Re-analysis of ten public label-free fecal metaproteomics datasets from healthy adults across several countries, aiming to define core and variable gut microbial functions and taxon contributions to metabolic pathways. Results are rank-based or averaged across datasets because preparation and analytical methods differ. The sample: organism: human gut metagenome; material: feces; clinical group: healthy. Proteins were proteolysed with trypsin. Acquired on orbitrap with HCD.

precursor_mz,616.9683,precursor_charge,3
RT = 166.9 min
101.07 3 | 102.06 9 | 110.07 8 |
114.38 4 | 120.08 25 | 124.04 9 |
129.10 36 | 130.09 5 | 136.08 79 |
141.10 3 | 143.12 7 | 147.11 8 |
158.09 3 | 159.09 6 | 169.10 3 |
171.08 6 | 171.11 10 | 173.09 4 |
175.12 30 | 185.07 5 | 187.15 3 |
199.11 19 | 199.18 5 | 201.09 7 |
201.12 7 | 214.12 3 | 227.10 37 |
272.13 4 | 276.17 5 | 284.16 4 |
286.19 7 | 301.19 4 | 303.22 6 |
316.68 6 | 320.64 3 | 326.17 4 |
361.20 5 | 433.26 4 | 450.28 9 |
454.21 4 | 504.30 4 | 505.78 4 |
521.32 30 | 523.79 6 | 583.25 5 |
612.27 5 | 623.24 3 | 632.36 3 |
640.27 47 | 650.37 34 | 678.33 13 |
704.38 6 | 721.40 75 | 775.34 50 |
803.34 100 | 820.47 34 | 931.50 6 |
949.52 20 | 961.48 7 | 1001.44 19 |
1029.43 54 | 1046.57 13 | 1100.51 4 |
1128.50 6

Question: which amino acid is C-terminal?
That is arginine (R).

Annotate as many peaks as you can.
175.12  y1
303.22  y2
450.28  y3
521.32  y4
650.37  y5
721.40  y6
361.20  y6++
820.47  y7
949.52  y8
1046.57  y9
523.79  y9++
454.21  b4
583.25  b5
640.27  b6
320.64  b6++
803.34  b7
1029.43  b9
1128.50  b10
158.09  y1-NH3
286.19  y2-NH3
433.26  y3-NH3
504.30  y4-NH3
632.36  y5-H2O
316.68  y5-H2O++
704.38  y6-NH3
931.50  y8-H2O
623.24  b6-NH3
612.27  a6
775.34  a7
1001.44  a9
1100.51  a10
143.12  int. VA-CO
171.11  int. VA
173.09  int. AE-CO
199.11  int. PE-CO
201.09  int. AE
227.10  int. PE
272.13  int. AEA
276.17  int. FK
326.17  int. PEV
101.07  imm(Q)
102.06  imm(E)
120.08  imm(F)
136.08  imm(Y)

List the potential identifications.
(-17.03)-QADREGYPEVAEAFKR 0.99

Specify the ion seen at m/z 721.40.
Assignment for m/z 721.40: y6, i.e. the last 6 residues (AEAFKR), charge 1+.

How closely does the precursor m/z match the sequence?
Error +1.5 ppm vs. calculated m/z 616.9674.

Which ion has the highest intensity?
At m/z 803.34 the ion is b7, which denotes the first 7 residues (QADREGY), charge 1+.